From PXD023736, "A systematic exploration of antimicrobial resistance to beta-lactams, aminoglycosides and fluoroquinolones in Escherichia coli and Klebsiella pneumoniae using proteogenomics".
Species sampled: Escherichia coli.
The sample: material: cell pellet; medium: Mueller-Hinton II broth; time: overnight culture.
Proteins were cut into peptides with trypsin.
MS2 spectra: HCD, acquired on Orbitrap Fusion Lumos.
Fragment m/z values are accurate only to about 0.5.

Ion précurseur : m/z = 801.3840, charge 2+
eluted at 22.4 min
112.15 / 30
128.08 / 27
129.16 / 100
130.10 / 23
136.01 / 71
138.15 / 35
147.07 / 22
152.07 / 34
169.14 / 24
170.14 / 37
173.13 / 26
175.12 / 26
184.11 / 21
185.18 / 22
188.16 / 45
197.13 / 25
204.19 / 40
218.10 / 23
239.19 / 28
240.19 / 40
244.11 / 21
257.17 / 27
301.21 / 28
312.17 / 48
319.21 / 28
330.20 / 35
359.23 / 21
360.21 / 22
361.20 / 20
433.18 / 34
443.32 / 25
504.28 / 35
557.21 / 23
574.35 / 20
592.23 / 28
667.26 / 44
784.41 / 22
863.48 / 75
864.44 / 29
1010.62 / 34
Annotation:
147.07: y1 +K
204.19: y2 +G
319.21: y3 +D
433.18: y4 +N
504.28: y5 +A
667.26: y6 +Y
863.48: y8 +PV
1010.62: y9 +F
173.13: b2 +GD
301.21: b3 +Q
592.23: b5 +KY
129.16: y1-H2O
574.35: b5-H2O
136.01: imm Y
864.44: y8 M+1
Rank 1: GDQKYFPVYANDGK (confidence 99%)
Elemental formula: C73H104N18O23 | Calculated monoisotopic mass: 1600.7522 Da | Mass error: +0.8 ppm | Protein match: Glycine--tRNA ligase beta subunit (glyS, P67031) | Location: 283-296 | Protein's organism: Escherichia coli | Order taken from the database: G1-D2, K4-Y5, P7-V8